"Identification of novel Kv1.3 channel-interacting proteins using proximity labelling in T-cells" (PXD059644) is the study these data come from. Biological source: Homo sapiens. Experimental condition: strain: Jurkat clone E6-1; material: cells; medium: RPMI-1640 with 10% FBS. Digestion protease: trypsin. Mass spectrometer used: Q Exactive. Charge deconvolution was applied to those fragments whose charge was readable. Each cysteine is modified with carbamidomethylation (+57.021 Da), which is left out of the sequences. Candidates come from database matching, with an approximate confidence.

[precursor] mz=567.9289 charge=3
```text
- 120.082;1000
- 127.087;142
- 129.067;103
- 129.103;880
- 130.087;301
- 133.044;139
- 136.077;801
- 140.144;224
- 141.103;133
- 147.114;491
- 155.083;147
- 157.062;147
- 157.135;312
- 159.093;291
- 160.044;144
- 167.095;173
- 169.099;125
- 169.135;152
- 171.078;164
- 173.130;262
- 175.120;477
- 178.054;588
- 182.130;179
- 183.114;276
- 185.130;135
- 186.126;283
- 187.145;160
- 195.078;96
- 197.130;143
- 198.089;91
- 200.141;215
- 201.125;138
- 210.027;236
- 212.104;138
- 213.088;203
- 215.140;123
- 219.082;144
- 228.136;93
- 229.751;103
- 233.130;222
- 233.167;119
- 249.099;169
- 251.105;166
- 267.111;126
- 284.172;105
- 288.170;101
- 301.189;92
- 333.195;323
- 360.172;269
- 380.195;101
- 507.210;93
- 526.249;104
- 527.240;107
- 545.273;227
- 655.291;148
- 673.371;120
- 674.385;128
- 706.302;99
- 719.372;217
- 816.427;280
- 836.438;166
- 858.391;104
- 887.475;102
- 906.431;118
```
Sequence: EHIM(+15.99)QM(+15.99)LQNPDWK
Confidence: 0.99
Mods: oxidation on M4 and oxidation on M6; Elemental formula: C73H112N20O23S2; Error: -0.1 ppm; Matched intensity: 22%; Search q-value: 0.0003; Source protein: Importin-5 (IPO5, O00410); Position in protein: 361-373; Protein's organism: Homo sapiens; Measured neutral mass: 1700.765 Da; Residues the ladder does not order: E1-H2, M4-Q5, M6-N9, P10-D11
Peaks accounted for: y1-H2O+ = 129.103, y1-NH3+ = 130.087, y1+ = 147.114, Imm-W = 159.093, b2-H2O+ = 249.099, b2+ = 267.111, y2+ = 333.195, b3+ = 380.195, y4+ = 545.273, b5+ = 655.291